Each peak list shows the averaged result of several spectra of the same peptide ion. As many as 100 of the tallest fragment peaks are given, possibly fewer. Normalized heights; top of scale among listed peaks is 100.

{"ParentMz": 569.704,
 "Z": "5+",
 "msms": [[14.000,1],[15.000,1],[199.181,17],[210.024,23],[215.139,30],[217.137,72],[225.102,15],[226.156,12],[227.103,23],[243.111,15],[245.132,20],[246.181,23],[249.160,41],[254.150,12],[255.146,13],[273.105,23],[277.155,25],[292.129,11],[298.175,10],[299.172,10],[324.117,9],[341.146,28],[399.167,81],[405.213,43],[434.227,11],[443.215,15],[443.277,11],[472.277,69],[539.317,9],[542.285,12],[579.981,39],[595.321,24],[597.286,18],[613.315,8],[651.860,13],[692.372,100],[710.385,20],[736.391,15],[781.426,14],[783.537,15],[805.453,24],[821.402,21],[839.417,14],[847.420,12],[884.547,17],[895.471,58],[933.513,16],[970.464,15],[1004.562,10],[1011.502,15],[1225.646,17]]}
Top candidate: LYQPQDATTNPSLILNAAQIPEYRK
Certainty: highly likely, 90%
Molecular formula: C127H202N34O40
Explained intensity: 30%
Backbone bonds with an ion: 9 of 24
Protein match: Transaldolase B (talB, P0A870)
Identified fragments: 595.321 is y_4, 692.372 is y_5 +P, 805.453 is y_6 +I, 933.513 is y_7 +Q, 1004.562 is y_8 +A, 651.860 is y_11(2+) +LNA, 539.317 is y_14(3+) +SLI, 277.155 is b_2 +LY, 405.213 is b_3 +Q, 249.160 is a_2, 298.175 is int(PSL), 299.172 is int(LNA), 341.146 is int(PQD)

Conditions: Source species: Escherichia coli. Fragmentation: HCD.